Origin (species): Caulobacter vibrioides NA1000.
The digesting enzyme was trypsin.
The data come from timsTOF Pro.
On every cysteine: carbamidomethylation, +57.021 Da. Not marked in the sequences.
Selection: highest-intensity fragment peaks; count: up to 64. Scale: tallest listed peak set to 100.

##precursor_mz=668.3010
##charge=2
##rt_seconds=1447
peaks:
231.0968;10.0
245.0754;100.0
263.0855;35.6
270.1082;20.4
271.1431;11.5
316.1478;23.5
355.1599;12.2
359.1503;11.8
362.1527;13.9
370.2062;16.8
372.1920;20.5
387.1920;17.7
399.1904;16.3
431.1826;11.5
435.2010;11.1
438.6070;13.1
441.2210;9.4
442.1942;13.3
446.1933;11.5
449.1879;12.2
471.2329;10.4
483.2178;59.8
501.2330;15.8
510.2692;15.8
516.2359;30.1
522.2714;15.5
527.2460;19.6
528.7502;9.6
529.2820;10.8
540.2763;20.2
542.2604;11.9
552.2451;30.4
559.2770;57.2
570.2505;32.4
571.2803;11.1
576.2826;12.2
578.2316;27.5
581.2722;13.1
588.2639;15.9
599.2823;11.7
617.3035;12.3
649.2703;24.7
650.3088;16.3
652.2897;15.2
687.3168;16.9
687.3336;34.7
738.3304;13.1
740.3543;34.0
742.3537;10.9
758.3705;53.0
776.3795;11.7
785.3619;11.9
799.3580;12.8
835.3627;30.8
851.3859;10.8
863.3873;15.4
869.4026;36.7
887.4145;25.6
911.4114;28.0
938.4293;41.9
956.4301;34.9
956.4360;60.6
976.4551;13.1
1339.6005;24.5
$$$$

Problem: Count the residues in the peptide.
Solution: 13 amino acid residues.

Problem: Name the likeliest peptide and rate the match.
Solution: AAQTESVAESVED
Match probability: 0.99

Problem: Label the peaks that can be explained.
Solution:
y2	263.0855
y3	362.1527
y4	449.1879
y5	578.2316
y6	649.2703
y8	835.3627
b3	271.1431
b4	372.1920
b5	501.2330
b6	588.2639
b7	687.3336
b8	758.3705
b9	887.4145
y2-H2O	245.0754
y4-H2O	431.1826
b4-NH3	355.1599
b5-H2O	483.2178
b6-H2O	570.2505
b8-H2O	740.3543
b9-H2O	869.4026
b10-H2O	956.4301
int. TE	231.0968
int. ESVA	387.1920
int. QTES	446.1933

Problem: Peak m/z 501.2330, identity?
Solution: m/z 501.2330 = b5; the first 5 residues (AAQTE), charge 1+.